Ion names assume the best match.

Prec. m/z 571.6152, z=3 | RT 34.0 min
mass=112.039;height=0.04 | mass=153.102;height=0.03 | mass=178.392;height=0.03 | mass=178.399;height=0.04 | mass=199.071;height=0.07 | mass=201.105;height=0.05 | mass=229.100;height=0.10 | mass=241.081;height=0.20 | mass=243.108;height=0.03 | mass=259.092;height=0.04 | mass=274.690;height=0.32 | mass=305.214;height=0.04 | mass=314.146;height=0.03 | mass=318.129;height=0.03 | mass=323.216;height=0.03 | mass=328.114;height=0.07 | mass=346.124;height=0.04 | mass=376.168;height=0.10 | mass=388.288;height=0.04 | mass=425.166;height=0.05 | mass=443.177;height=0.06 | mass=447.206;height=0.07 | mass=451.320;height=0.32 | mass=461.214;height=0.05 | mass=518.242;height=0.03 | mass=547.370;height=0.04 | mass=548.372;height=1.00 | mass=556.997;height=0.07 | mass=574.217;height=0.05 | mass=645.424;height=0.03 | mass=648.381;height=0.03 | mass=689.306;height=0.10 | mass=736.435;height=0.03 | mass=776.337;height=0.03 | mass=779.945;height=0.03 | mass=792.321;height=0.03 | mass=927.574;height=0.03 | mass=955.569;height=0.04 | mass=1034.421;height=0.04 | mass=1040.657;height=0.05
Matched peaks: 451.32 is y1 +K(+304.21), 548.37 is y2 +P, 274.69 is y2++, 736.44 is y4 +GM, 259.09 is b2 +(+42.01)-SE, 346.12 is b3 +S, 443.18 is b4 +P, 574.22 is b5 +M, 792.32 is b7 +FA, 1034.42 is b10 +ANG, 241.08 is b2-H2O, 328.11 is b3-H2O, 425.17 is b4-H2O, 318.13 is a3, 201.11 is int. PM-CO, 229.10 is int. PM, 243.11 is int. ANG, 314.15 is int. AANG, 376.17 is int. PMF, 447.21 is int. PMFA, 518.24 is int. PMFAA, 305.21 is whole tag
Candidate sequences:
#1 (+42.01)-SESPMFAANGMPK(+304.21) (almost certain, 99%)
Mods: acetylation on the N-terminus and a TMTpro tag on K13 | Mass error: +0.2 ppm | Explained intensity: 78% | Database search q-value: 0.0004 | Protein's organism: Saccharomyces cerevisiae | Observed mass: 1711.824 Da | Residues the ladder does not order: S1-E2, F6-A7, A8-N9

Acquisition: Source organism: Saccharomyces cerevisiae. The sample: strain: W303; material: cells; genotype: wild type; medium: YEPD (yeast extract, peptone, glucose); method: TMT isobaric labelling. Protease used: trypsin. Precursor fragmentation: HCD.